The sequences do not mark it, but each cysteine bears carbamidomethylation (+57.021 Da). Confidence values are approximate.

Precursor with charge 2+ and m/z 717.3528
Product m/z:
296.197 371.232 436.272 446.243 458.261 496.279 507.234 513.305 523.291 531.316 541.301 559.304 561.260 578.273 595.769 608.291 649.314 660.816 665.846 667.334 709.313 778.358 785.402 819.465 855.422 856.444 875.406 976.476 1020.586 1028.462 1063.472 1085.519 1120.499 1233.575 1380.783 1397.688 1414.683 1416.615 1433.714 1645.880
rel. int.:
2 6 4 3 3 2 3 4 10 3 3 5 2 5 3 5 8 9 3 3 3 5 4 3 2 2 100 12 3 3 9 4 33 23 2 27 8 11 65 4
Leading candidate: ISIGSTPEAAATCR
Certainty: 99%
Modifications: only the fixed ones; Theoretical neutral mass: 1432.6980 Da; Error: -4.9 ppm; Intensity explained: 72%; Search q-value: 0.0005; Residues whose order the peaks leave open: A11-R14
Peak labels: 296.20 b3-H2O | 371.23 b4 | 458.26 b5 | 507.23 y4 | 531.32 a6 | 541.30 b6-H2O | 559.30 b6 | 578.27 y5 | 608.29 y12-H2O++ | 649.31 y6 | 660.82 y13++ | 778.36 y7 | 785.40 b8 | 856.44 b9 | 875.41 y8 | 1063.47 y10 | 1120.50 y11 | 1233.58 y12 | 1433.71 precursor

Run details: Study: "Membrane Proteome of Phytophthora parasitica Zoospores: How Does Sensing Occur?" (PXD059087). Sample from Phytophthora nicotianae. Flagella and cell bodies separated, membrane proteins enriched (Mem-PER kit), SDS-PAGE gel bands trypsin-digested, C18 desalted; nanoElute C18 Aurora column, timsTOF Pro, positive DDA-PASEF, PEAKS label-free quantification. Sample conditions: material: zoospore cell body membrane fraction; time: zoospore stage; medium: V8 liquid medium, then 2% water agar for 7 days, zoospores released in water; extract: membrane-enriched (Mem-PER), SDS-PAGE gel band in-gel tryptic digest. Protease for the digest: trypsin. These spectra were measured on timsTOF Pro.